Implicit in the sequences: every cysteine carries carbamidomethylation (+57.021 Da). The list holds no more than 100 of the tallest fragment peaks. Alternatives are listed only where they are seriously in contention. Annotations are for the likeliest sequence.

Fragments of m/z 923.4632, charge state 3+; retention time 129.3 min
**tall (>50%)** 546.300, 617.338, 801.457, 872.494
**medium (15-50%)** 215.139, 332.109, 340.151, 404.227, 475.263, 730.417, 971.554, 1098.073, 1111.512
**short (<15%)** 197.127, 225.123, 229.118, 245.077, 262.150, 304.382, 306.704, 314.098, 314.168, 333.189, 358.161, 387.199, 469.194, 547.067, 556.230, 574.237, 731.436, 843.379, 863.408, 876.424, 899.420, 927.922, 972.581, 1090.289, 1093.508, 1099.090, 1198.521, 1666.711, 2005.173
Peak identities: y2 262.150, y3 333.189, y4 404.227, y5 475.263, y6 546.300, y7 617.338, y8 730.417, y9 801.457, y10 872.494, y11 971.554, y22(2+) 1098.073, b3 358.161, b5 574.237, b16(2+) 899.420, y4-NH3 387.199, b2-H2O 225.123, b3-H2O 340.151, b4-H2O 469.194, b5-H2O 556.230, b15-H2O 1666.711, a2 215.139, internal-LD 229.118, internal-DE 245.077, internal-DES-H2O 314.098, internal-DES 332.109
Proposed sequence: ELDESPDGIHTFLDDIVAALAAAAASR (90%)
Modifications: none | Chemical formula: C120H190N32O43 | Mass error: +0.5 ppm | Bond coverage: 12 of 26 | Protein: Uncharacterized protein YpjQ (ypjQ, P54173) | Organism: Bacillus subtilis | Measured neutral mass: 2767.368 Da

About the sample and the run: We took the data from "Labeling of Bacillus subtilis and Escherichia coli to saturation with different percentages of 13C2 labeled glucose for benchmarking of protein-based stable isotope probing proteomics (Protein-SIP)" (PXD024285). Organisms in this study: Escherichia coli and Bacillus subtilis subsp. subtilis 6051-HGW. Recorded for this sample: strain: ATCC 6051; material: cells; medium: Bacillus minimal medium with glucose; treatment: glucose-2-13C labeling; dose: 0% 13C2 glucose (natural abundance). Enzyme used for proteolysis: trypsin. Instrument used: Q Exactive Plus. Fragmentation used: HCD.